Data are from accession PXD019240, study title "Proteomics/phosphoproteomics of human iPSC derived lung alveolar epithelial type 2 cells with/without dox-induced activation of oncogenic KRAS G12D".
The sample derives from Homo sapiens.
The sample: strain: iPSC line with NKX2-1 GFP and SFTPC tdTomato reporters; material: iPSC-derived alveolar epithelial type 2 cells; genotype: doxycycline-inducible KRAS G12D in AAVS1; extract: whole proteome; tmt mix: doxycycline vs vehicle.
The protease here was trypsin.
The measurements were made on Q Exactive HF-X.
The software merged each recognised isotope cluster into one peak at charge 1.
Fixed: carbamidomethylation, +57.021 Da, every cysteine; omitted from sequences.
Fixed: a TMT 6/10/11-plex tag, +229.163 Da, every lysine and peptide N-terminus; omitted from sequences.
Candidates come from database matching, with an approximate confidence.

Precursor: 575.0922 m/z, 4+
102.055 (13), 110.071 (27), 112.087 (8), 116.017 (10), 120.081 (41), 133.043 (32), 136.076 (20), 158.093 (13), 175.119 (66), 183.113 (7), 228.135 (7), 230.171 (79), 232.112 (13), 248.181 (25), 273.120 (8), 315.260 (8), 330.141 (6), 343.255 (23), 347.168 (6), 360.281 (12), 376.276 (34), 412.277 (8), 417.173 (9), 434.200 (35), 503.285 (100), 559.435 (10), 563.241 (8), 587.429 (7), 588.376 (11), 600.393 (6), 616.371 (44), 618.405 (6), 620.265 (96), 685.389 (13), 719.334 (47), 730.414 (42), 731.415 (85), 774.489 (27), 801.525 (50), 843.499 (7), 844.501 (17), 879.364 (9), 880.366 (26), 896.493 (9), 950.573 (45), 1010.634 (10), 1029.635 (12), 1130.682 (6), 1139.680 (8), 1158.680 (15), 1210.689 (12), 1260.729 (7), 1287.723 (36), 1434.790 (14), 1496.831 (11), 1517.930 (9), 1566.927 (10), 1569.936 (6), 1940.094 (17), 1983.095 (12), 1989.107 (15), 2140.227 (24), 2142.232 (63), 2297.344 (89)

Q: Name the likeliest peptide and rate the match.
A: KVDVEEEFFALRK
ID confidence: very strong, 99%

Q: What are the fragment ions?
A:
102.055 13 imm(E)
110.071 27 ?
112.087 8 imm(R-NH3)
116.017 10 ?
120.081 41 imm(F)
133.043 32 ?
136.076 20 ?
158.093 13 ?
175.119 66 ?
183.113 7 ?
228.135 7 ?
230.171 79 intact tag
232.112 13 ?
248.181 25 ?
273.120 8 ?
315.260 8 ?
330.141 6 ?
343.255 23 ?
347.168 6 ?
360.281 12 ?
376.276 34 y1
412.277 8 ?
417.173 9 ?
434.200 35 ?
503.285 100 ?
559.435 10 a1
563.241 8 ?
587.429 7 b1
588.376 11 ?
600.393 6 ?
616.371 44 ?
618.405 6 ?
620.265 96 ?
685.389 13 ?
719.334 47 ?
730.414 42 ?
731.415 85 ?
774.489 27 ?
801.525 50 b3
843.499 7 ?
844.501 17 ?
879.364 9 ?
880.366 26 ?
896.493 9 ?
950.573 45 ?
1010.634 10 y6
1029.635 12 b5
1130.682 6 a6
1139.680 8 y7
1158.680 15 b6
1210.689 12 ?
1260.729 7 ?
1287.723 36 b7
1434.790 14 b8
1496.831 11 y10
1517.930 9 ?
1566.927 10 ?
1569.936 6 ?
1940.094 17 ?
1983.095 12 ?
1989.107 15 ?
2140.227 24 ?
2142.232 63 ?
2297.344 89 parent

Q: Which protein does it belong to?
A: Proliferation marker protein Ki-67 (MKI67, P46013), residues 1517 to 1529.

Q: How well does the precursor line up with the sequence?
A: By calculation the m/z is 575.0923, which means an error of -0.1 ppm.